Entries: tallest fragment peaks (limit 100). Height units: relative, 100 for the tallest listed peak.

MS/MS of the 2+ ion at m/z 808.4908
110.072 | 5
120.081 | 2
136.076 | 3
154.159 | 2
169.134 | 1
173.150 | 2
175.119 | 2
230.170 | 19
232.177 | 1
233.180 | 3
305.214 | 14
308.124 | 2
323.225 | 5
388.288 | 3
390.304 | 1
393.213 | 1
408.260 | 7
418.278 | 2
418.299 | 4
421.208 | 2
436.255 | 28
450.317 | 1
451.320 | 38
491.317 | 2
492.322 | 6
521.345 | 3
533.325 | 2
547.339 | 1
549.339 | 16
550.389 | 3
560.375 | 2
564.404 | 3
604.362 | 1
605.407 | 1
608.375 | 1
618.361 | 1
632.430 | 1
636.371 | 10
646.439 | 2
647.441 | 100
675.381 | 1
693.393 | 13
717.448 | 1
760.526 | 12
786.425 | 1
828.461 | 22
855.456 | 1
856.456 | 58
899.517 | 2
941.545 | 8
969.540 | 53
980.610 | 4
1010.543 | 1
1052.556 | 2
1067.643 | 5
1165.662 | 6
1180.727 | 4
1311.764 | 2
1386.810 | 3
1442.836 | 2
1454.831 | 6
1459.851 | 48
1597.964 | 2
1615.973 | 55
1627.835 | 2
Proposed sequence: (tmtpro)-MLSGYIPVK(tmtpro)
Match confidence: high
Lower-ranked matches: (tmtpro)-MISGYIPVK(tmtpro), very low
These differ only by I and L, which have the same mass.
Monoisotopic mass: 1614.9664 Da
Precursor error: +0.4 ppm
Matched intensity: 76%
Observed mass: 1614.967 Da
Order not fixed by the main ion series: none
Peak assignments (best match): 451.320 = y1, 550.389 = y2, 647.441 = y3, 760.526 = y4, 980.610 = y6, 1067.643 = y7, 1180.727 = y8, 436.255 = b1, 549.339 = b2, 636.371 = b3, 693.393 = b4, 856.456 = b5, 969.540 = b6, 1165.662 = b8, 618.361 = b3-H2O, 675.381 = b4-H2O, 408.260 = a1, 521.345 = a2, 608.375 = a3, 828.461 = a5, 941.545 = a6, 1615.973 = p, 308.124 = int SGY, 421.208 = int LSGY, 136.076 = immonium Y, 305.214 = cleaved tag

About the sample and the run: The sample originates from Python bivittatus. Experimental condition: material: heart ventricle tissue; mixed: pooled feeding timepoints (TMT multiplex). The proteins had been digested by trypsin. Instrument | Q Exactive HF-X. The software merged each recognised isotope cluster into one peak at charge 1.